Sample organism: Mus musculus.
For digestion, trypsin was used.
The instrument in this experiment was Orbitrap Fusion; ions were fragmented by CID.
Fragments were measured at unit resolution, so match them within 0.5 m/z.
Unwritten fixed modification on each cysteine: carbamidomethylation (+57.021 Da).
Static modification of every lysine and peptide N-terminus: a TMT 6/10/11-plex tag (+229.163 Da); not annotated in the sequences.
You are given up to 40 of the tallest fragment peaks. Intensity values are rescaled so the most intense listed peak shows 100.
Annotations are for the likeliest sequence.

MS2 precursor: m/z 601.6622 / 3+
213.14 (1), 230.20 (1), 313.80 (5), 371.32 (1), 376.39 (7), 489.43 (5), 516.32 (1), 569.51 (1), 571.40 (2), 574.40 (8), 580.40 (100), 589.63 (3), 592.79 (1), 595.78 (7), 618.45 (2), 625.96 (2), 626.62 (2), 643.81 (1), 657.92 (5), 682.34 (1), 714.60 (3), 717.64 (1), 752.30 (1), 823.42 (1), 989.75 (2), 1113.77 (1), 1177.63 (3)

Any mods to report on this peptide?
Yes, record oxidation on M3.

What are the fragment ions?
b9-H2O(2+) 580.40
y1 376.39
prec-H2O(3+) 595.78
b10(2+) 657.92
y2 489.43
y3(2+) 313.80
b9(2+) 589.63
b9 1177.63
b11(2+) 714.60
b4 618.45

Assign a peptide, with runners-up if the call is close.
AAM(+15.99)VVSEEDHLK (99%)

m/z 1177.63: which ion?
The ion observed at m/z 1177.63 is b9. It represents the first 9 residues (AAMVVSEED), charge 1+.

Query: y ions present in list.
y1, y2 and y3.

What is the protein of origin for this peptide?
Ryanodine receptor 2 (Ryr2, E9Q401), residues 3329 to 3340.